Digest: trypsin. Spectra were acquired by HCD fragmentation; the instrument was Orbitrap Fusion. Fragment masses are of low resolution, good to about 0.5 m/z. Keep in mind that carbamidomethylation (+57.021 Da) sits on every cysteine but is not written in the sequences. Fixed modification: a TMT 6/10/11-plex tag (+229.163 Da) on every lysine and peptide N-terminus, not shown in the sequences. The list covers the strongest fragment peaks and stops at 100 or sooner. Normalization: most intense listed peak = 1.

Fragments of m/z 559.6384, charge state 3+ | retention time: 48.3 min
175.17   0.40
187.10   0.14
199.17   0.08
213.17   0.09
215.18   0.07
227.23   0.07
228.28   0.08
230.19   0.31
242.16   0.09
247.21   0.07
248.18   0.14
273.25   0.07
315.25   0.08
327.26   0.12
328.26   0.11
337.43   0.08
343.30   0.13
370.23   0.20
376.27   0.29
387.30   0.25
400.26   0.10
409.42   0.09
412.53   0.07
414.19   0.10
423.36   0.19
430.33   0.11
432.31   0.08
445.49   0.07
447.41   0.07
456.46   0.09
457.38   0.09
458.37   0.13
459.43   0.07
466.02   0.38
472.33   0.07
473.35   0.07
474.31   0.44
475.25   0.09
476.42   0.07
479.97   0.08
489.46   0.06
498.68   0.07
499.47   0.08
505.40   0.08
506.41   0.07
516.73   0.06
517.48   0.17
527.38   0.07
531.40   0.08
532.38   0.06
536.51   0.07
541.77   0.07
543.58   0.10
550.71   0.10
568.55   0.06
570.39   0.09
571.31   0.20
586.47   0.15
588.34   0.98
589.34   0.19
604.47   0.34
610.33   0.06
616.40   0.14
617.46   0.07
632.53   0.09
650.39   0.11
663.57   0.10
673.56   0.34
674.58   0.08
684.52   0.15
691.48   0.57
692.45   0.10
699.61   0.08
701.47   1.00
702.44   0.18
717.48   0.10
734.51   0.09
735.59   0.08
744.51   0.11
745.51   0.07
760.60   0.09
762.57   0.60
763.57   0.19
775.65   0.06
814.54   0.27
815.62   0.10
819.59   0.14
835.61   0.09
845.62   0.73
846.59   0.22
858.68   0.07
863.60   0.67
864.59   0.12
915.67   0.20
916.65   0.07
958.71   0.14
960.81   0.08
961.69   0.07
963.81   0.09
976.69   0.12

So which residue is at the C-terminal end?
Arginine, R.

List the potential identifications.
LSSSSATLLNSPDR (very high, 99%)

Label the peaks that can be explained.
[(175.17, "y1"), (387.30, "y3"), (474.31, "y4"), (588.34, "y5"), (701.47, "y6"), (814.54, "y7"), (915.67, "y8"), (458.37, "y8(2+)"), (343.30, "b1"), (430.33, "b2"), (517.48, "b3"), (604.47, "b4"), (691.48, "b5"), (762.57, "b6"), (863.60, "b7"), (432.31, "b7(2+)"), (976.69, "b8"), (273.25, "y2-NH3"), (370.23, "y3-NH3"), (570.39, "y5-H2O"), (571.31, "y5-NH3"), (499.47, "b3-H2O"), (586.47, "b4-H2O"), (673.56, "b5-H2O"), (744.51, "b6-H2O"), (423.36, "b7-H2O(2+)"), (536.51, "b9-H2O(2+)"), (489.46, "a3"), (734.51, "a6"), (475.25, "y4 isotope"), (589.34, "y5 isotope"), (674.58, "b5-H2O isotope"), (692.45, "b5 isotope"), (702.44, "y6 isotope"), (763.57, "b6 isotope"), (815.62, "y7 isotope"), (864.59, "b7 isotope"), (916.65, "y8 isotope")]

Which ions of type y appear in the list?
y1, y3, y4, y5, y6, y7 and y8.